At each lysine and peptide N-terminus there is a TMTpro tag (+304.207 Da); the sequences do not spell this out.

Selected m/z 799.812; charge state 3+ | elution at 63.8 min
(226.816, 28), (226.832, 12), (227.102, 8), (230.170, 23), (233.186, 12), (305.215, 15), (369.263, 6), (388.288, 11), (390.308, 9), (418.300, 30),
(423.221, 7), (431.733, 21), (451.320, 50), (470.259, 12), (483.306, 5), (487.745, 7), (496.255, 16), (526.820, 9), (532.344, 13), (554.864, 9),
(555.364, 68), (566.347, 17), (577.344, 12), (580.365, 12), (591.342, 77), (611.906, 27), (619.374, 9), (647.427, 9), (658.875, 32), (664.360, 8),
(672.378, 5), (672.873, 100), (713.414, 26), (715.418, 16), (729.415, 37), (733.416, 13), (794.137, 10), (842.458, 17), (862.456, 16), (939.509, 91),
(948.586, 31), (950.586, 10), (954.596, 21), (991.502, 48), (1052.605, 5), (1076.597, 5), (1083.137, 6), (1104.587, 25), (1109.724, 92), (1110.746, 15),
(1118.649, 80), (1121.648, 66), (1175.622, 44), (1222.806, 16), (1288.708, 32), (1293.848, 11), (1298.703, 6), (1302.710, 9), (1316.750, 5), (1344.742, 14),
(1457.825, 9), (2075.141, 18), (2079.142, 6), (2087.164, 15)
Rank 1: INSNEELALPKEK
How sure: near certain, 99%
PTMs: only the fixed ones; Calculated monoisotopic mass: 2396.4097 Da; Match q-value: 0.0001; Observed mass: 2396.414 Da; Order not fixed by the main ion series: P10-K11
Labelled peaks: [(1109.724, "y4"), (555.364, "y4++"), (451.320, "y1"), (991.502, "b6"), (1175.622, "b8"), (1288.708, "b9"), (418.300, "b1"), (611.906, "y5++"), (1104.587, "b7"), (1222.806, "y5"), (862.456, "b5"), (305.215, "cleaved tag"), (733.416, "b4"), (532.344, "b2"), (580.365, "y2"), (1293.848, "y6"), (794.137, "precursor-NH3+++"), (647.427, "y6++"), (619.374, "b3"), (390.308, "a1"), (1076.597, "a7")]
Further peaks fit a co-eluting peptide: KNNSEYIPEFDK (3+), giving y2 566.347, y3 713.414, y4 842.458, y5 939.509, b6 1344.742, b7 1457.825

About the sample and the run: Digestion enzyme: trypsin. Which instrument? Orbitrap Fusion Lumos.